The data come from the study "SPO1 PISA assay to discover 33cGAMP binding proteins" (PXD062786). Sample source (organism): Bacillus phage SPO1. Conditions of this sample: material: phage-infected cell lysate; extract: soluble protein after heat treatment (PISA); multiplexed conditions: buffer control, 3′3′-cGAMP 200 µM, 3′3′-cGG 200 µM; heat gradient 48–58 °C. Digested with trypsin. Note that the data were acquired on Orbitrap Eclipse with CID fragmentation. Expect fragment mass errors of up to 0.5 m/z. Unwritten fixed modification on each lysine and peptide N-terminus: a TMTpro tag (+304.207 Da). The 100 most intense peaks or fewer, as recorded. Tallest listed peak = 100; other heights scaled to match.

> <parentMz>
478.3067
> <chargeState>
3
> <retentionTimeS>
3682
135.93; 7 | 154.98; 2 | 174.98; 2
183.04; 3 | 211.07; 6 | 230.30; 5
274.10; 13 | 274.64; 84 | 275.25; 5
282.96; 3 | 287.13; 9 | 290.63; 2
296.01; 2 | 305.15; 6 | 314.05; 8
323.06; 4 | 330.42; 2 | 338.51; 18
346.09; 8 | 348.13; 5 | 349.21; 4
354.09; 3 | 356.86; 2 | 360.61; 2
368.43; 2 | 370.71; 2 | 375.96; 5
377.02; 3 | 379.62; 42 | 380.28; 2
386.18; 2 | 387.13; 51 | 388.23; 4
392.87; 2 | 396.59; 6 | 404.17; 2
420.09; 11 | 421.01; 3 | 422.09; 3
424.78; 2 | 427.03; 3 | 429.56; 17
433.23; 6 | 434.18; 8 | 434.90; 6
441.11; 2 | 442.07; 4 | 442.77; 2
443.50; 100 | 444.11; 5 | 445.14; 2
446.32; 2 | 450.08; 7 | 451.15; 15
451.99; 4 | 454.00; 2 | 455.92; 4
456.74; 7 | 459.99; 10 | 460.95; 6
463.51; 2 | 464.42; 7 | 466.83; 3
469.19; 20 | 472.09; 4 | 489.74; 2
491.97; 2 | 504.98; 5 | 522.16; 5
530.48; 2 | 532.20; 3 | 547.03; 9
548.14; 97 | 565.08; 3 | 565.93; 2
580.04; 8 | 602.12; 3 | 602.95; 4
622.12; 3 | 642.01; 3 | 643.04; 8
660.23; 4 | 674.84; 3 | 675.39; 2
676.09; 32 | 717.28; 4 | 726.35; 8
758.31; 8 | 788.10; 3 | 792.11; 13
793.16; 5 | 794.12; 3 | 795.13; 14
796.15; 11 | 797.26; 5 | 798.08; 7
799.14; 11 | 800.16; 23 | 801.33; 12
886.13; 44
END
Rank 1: EIQLPPK - 0.90
Monoisotopic mass: 1431.8946 Da | Mass error: +2.5 ppm | Share of listed intensity explained: 43% | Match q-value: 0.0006 | Precursor neutral mass: 1431.898 Da | Residues whose order the peaks leave open: E1-I2, L4-P5
Peak assignments: 451.15 (y1) | 548.14 (y2) | 274.64 (y2++) | 758.31 (y4) | 379.62 (y4++) | 886.13 (y5) | 547.03 (b2) | 274.10 (b2++) | 443.50 (y5++ or b5++) | 451.99 (y1 M+1)